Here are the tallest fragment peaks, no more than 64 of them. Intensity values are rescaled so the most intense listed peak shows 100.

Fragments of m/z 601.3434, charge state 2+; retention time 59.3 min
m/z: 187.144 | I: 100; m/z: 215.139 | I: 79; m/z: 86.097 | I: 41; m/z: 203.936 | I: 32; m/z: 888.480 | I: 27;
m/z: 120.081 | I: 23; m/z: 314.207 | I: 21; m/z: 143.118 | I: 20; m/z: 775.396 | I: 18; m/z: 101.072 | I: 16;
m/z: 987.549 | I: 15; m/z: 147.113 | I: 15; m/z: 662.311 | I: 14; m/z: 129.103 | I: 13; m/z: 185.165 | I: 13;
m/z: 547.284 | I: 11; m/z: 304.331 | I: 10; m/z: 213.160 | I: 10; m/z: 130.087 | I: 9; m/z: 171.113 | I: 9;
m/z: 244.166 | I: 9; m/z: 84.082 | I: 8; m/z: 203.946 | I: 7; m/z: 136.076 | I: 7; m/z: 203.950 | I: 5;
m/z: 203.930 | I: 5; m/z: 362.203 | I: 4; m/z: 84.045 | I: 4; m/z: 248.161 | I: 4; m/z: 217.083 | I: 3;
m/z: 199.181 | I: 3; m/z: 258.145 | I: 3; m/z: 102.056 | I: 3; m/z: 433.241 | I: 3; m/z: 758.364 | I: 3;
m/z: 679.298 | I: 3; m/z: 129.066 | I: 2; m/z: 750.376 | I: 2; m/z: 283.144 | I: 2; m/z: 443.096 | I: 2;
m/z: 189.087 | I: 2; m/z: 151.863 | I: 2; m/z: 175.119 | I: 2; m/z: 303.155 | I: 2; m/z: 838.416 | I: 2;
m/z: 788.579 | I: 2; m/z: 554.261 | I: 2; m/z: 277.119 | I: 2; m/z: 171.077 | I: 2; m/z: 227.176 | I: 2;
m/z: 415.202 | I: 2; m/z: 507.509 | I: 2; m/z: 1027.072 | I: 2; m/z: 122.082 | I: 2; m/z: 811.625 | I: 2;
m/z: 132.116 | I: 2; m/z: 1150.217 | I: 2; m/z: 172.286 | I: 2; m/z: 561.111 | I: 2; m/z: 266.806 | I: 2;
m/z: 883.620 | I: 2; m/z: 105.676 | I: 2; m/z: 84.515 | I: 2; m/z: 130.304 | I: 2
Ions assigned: 147.113 = y1; 248.161 = y2; 362.203 = y3; 433.241 = y4; 547.284 = y5; 662.311 = y6; 775.396 = y7; 888.480 = y8; 987.549 = y9; 215.139 = b2; 314.207 = b3; 129.103 = y1-H2O; 130.087 = y1-NH3; 758.364 = y7-NH3; 187.144 = a2; 185.165 = internal-LV-CO; 199.181 = internal-LL-CO; 213.160 = internal-LV; 227.176 = internal-LL; 84.082 = imm. K-NH3; 86.097 = imm. L/I
Ranked matches: {"TLVLLDNANTK": "very high, 99%"}
Modified residues: none; Chemical formula: C52H92N14O18; Precursor error: +0.7 ppm; Backbone bonds with an ion: 9 of 10; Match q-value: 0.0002; Residues whose order the peaks leave open: T1-L2

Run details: The peptides come from proteins digested with trypsin. Instrument = Q Exactive.